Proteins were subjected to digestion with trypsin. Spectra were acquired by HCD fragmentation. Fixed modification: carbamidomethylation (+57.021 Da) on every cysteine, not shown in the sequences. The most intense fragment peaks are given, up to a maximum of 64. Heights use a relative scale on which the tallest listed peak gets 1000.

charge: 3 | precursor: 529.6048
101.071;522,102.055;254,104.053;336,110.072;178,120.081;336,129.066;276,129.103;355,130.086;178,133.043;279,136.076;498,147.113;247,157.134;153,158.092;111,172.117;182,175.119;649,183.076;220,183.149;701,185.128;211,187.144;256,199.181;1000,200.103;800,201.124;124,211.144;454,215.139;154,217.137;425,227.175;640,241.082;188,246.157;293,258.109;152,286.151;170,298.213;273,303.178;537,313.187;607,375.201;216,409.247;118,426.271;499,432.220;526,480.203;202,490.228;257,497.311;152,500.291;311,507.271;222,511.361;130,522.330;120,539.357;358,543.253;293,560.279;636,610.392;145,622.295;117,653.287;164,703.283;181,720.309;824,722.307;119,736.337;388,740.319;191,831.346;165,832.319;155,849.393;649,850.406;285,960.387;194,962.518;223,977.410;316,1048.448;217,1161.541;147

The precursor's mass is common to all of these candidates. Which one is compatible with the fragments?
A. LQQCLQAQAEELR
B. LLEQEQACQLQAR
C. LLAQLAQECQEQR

Candidate C.

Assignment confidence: 0.99
Fragment ions:
199.181	a2
720.309	y5
200.103	internal AQ
175.119	y1
227.175	b2
560.279	y4
313.187	internal LAQ
303.178	y2
432.220	y3
101.071	imm. Q
426.271	b4
539.357	b5
977.410	y7
543.253	y4-NH3
133.043	imm. C(cam)
298.213	b3
102.055	imm. E
1048.448	y8
185.128	internal LA
480.203	y7-H2O 2+
960.387	y7-NH3
703.283	y5-NH3
286.151	y2-NH3
831.346	y6-H2O
832.319	y6-NH3
157.134	internal LA-CO
258.109	internal QE
1161.541	y9
610.392	b6
511.361	a5
522.330	b5-NH3
409.247	b4-NH3
158.092	y1-NH3